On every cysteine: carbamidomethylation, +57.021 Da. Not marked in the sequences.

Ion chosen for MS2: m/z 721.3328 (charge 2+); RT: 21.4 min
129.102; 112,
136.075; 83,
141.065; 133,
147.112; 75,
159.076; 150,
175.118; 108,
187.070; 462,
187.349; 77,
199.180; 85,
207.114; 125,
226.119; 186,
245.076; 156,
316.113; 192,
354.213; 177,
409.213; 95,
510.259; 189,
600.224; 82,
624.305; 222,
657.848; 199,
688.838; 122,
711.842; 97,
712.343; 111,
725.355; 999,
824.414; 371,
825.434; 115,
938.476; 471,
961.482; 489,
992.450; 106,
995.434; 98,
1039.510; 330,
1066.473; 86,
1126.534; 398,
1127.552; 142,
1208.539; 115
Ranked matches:
#1 ADESTNVTNTSFR, 99%
Modifications: none
Molecular formula: C58H92N18O25
Calculated mass: 1440.6481 Da
Explained intensity: 61%
Taxon: Caenorhabditis elegans
What each peak is: 159.08 is a2, 175.12 is y1, 187.07 is b2, 245.08 is DE internal, 316.11 is b3, 409.21 is y3, 510.26 is y4, 600.22 is b6-H2O, 624.31 is y5, 725.36 is y6, 824.41 is y7, 938.48 is y8, 1039.51 is y9, 1126.53 is y10

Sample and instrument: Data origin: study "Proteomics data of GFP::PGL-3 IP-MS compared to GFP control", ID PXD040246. Sample species: Caenorhabditis elegans. Sample conditions: material: embryos; treatment: heat stress (26 °C); extract: GFP-Trap immunoprecipitation. Proteins were proteolysed with trypsin. The instrument was Orbitrap Exploris 480, and the fragmentation method was HCD.